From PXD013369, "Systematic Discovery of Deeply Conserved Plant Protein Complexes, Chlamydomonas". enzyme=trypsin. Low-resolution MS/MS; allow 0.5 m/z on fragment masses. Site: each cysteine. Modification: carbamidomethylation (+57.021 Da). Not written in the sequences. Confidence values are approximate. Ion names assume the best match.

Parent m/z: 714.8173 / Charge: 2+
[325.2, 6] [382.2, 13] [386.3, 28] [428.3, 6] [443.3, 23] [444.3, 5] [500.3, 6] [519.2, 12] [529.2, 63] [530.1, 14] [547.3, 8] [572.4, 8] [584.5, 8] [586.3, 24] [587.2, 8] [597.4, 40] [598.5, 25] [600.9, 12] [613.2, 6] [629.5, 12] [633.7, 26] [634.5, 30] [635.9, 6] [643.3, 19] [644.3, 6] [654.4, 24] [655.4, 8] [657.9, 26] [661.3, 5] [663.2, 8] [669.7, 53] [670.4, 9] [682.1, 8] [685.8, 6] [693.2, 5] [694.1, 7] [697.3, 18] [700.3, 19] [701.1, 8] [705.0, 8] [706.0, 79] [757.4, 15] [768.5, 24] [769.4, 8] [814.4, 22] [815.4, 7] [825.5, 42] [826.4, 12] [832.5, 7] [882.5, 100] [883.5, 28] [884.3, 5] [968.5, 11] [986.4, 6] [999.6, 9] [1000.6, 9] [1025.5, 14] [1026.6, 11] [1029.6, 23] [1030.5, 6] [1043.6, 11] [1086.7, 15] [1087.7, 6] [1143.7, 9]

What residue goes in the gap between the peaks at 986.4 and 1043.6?
The gap is 57.2, which matches glycine (G), residue mass 57.0.

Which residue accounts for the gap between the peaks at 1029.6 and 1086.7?
The residue matching the gap of 57.1 is glycine (G), residue mass 57.0.

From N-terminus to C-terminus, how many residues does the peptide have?
The peptide is 20 residues long.

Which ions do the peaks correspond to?
y4 386.3, y5 +G 443.3, y6 +G 500.3, y7 +P 597.4, y8 +G 654.4, y10 +GG 768.5, y11 +G 825.5, y12 +G 882.5, y13 +F 1029.6, y14 +G 1086.7, y15 +G 1143.7, y15(2+) 572.4, y16(2+) +G 600.9, y17(2+) +G 629.5, y18(2+) +G 657.9, b8 547.3, b10 +GG 661.3, b13 +GGG 832.5, b15 +PG 986.4, b16 +G 1043.6, b6-H2O 325.2, b7-H2O 382.2, b8-H2O 529.2, b9-H2O 586.3, b10-H2O 643.3, b11-H2O 700.3, b12-H2O 757.4, b13-H2O 814.4, b15-H2O 968.5, b16-H2O 1025.5, parent-H2O(2+) 706.0, y5+i 444.3, b8-H2O+i 530.1, b9-H2O+i 587.2, y8+i 655.4, y10+i 769.4, b13-H2O+i 815.4, y11+i 826.4, y12+i 883.5, b16-H2O+i 1026.6, y13+i 1030.5, y14+i 1087.7

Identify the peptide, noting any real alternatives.
GGGGGGGFGGGGGPGGPGGR
Match probability: 99%

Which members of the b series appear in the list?
b8, b10, b13, b15 and b16.